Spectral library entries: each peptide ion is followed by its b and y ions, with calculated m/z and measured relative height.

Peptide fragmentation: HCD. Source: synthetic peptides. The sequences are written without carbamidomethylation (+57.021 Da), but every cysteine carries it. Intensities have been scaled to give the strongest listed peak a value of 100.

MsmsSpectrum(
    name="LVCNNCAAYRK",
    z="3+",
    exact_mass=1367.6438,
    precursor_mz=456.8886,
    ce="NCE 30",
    moz=[147.113, 213.160, 466.277, 498.738, 537.314, 578.753, 608.352, 628.287, 768.382, 882.425],
    i=[14, 14, 10, 11, 23, 100, 19, 31, 9, 13],
    assignment=["y1", "b2", "y3", "y8^2", "y4", "y9^2", "y5", "y10^2", "y6", "y7"]
)

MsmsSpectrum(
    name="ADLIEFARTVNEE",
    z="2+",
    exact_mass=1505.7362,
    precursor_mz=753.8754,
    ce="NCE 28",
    moz=[148.060, 187.071, 277.103, 300.155, 391.146, 413.239, 458.748, 490.214, 509.272, 542.282, 547.759, 558.806, 591.262, 604.301, 615.828, 660.843, 680.349, 689.350, 747.363, 760.388, 818.400, 916.489, 965.469, 1017.536, 1094.511, 1116.605, 1207.595, 1230.648, 1320.679, 1359.690],
    i=[6, 6, 10, 100, 25, 26, 1, 2, 2, 15, 1, 1, 3, 3, 3, 2, 8, 6, 23, 3, 39, 12, 55, 8, 93, 33, 19, 17, 2, 3],
    assignment=["y1", "b2", "y2", "b3", "y3", "b4", "b8^2", "y4", "b9^2", "b5", "y9^2", "b10^2", "y5", "y10^2", "b11^2", "y11^2", "b12^2", "b6", "y6", "b7", "y7", "b8", "y8", "b9", "y9", "b10", "y10", "b11", "y11", "b12"]
)

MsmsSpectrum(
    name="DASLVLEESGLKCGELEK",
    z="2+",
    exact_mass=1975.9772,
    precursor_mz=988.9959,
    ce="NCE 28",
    moz=[147.113, 187.071, 274.103, 276.155, 387.187, 389.239, 486.256, 575.304, 599.340, 689.830, 728.383, 735.334, 746.372, 794.880, 795.906, 852.448, 857.425, 863.429, 895.964, 915.943, 931.482, 944.457, 976.513, 1001.479, 1033.535, 1114.563, 1120.567, 1249.609, 1378.652, 1402.688, 1491.736, 1588.752, 1590.804],
    i=[27, 10, 48, 30, 94, 32, 100, 21, 29, 8, 22, 51, 54, 2, 51, 30, 19, 42, 42, 7, 35, 9, 18, 7, 51, 13, 63, 69, 70, 8, 77, 9, 20],
    assignment=["y1", "b2", "b3", "y2", "b4", "y3", "b5", "y5", "b6", "y12^2", "b7", "y6", "y13^2", "b15^2", "y14^2", "y15^2", "b8", "y7", "y16^2", "b17^2", "y17^2", "b9", "y8", "b10", "y9", "b11", "y10", "y11", "y12", "b13", "y13", "b15", "y14"]
)